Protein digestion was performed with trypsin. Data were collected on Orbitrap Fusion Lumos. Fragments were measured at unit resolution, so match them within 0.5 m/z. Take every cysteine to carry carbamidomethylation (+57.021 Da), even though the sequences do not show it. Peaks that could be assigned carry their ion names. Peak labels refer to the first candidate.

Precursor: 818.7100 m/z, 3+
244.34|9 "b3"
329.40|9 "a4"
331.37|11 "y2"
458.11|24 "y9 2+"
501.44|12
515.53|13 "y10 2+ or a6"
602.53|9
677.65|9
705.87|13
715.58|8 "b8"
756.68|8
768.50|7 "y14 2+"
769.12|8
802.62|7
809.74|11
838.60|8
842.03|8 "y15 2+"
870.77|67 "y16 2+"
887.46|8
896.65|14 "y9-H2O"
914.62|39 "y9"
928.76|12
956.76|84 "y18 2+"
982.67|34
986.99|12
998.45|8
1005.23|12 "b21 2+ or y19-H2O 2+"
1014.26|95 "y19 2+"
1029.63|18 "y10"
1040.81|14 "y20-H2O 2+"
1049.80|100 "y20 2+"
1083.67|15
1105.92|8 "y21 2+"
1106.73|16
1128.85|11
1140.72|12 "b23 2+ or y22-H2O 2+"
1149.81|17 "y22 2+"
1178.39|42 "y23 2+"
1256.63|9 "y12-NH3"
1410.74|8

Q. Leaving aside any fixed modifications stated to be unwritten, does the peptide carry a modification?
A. No, there is none to report.

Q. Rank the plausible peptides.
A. VGSLADGDGFYVEDDGPGISGDRR
Match confidence: 99%

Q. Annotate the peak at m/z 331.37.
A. mz=331.37; ion=y2; description=the last 2 residues (RR), charge 1+

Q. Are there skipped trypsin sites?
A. 1, C-terminal to R23.

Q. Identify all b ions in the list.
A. b3 and b8.

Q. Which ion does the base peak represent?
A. Identity of m/z 1049.80: y20 2+ - the last 20 residues (ADGDGFYVEDDGPGISGDRR), charge 2+.